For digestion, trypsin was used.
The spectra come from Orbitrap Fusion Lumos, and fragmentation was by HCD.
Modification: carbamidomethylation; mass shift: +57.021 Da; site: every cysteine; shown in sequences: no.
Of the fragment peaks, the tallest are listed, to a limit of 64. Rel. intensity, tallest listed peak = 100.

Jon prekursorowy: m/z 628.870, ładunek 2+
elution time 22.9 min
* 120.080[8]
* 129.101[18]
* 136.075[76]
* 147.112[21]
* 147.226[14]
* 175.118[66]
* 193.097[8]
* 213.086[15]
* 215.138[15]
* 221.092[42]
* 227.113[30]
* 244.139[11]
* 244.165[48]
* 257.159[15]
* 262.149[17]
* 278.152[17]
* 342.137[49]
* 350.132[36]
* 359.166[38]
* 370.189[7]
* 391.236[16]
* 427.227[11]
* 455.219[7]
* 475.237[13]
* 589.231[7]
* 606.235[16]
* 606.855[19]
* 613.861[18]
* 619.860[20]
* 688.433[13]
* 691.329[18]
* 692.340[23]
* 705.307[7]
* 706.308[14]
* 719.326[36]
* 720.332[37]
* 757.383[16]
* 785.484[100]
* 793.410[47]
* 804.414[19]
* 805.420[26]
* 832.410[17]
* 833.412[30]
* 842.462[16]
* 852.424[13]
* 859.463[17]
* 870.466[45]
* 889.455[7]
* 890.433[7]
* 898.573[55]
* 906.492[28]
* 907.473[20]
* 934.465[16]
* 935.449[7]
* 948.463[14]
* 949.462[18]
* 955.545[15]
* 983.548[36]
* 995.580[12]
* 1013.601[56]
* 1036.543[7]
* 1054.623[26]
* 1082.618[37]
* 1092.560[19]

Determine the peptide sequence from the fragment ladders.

Since the precursor at m/z 628.870 has charge 2+, its neutral mass is 1255.725 Da.

For the y series, read from the C-terminus and start from water plus a proton (19.018):
y1 175.118: +156.100 = R
y 688.433: +513.315 = a stretch of undetermined residues
y 785.484: +97.051 = P
y 898.573: +113.089 = L/I
y 1013.601: +115.028 = D
The whole peptide (MH+) lies 243.13 above the last y ion, matching maybe D + K, or R + S; order not shown

b ladder as read from the N-terminus, with a proton (1.007) as the base:
b2 244.139: +243.132 = maybe D + K, or R + S; order not shown
b3 359.166: +115.027 = D
b 757.383: +398.217 = a stretch of undetermined residues
b 870.466: +113.083 = L/I
b 983.548: +113.082 = L/I
b 1082.618: +99.070 = V
From the final b ion to the whole peptide (MH+ minus water): 156.10 = R

Across the two ladders, b 757.383 to the complement of y 688.433: 188.08 = maybe G + M, or S + T; order not shown

Result: {243.132}DLP{188.08}LLVR, incomplete where a mass is shown. Leu and Ile weigh the same, so both are written L.

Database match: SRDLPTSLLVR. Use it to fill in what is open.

SR accounts for the 243.132 gap (calc. 243.133).
TS accounts for the 188.08 gap (calc. 188.080).
Peptide mass: 1255.725 Da (calculated).

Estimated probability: 0.99
What each peak is:
785.484  y7
175.118  y1
1013.601  y9
898.573  y8
342.137  b3-NH3
870.466  b8
359.166  b3
1082.618  b10
983.548  b9
227.113  b2-NH3
1054.623  a10
619.860  precursor-H2O^2
757.383  b7
257.159  y2-NH3
688.433  y6
995.580  y9-H2O
244.139  b2
427.227  b8-NH3^2
455.219  b4-NH3
370.189  b7-H2O^2